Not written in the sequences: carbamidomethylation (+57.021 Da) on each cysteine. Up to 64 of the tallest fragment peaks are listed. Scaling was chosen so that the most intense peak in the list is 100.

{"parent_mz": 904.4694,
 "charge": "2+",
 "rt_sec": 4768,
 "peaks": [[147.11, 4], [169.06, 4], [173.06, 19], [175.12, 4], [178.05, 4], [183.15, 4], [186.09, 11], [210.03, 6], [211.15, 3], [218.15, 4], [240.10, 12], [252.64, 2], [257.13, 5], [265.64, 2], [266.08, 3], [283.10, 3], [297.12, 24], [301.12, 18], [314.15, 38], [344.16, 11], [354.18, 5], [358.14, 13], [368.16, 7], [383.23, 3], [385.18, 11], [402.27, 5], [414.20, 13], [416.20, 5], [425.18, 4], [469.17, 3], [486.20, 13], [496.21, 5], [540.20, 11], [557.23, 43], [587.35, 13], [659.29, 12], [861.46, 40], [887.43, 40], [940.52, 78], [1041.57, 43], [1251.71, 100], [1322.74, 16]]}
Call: (carb)-EQGQAPITPQQGQALAK, 90%
Modified residues: carbamylation on the N-terminus; Precursor error: +1.0 ppm; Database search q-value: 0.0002; Species: Homo sapiens; Observed mass: 1806.924 Da
Interpreted peaks: 147.11 [y1]; 173.06 [b1]; 183.15 [internal-PI-CO]; 186.09 [internal-QG]; 211.15 [internal-PI]; 218.15 [y2]; 257.13 [internal-QQ]; 283.10 [b2-H2O]; 301.12 [b2]; 314.15 [internal-QGQ]; 354.18 [internal-PQQ]; 358.14 [b3]; 385.18 [internal-QGQA]; 402.27 [y4]; 469.17 [b4-NH3]; 486.20 [b4]; 540.20 [b5-NH3]; 557.23 [b5]; 587.35 [y6]; 940.52 [y9]; 1041.57 [y10]; 1251.71 [y12]; 1322.74 [y13]

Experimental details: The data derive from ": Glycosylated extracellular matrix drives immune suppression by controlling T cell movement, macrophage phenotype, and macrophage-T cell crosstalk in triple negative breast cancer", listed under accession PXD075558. The sample derives from Homo sapiens. Proteins were subjected to digestion with trypsin. Spectrometer: Q Exactive.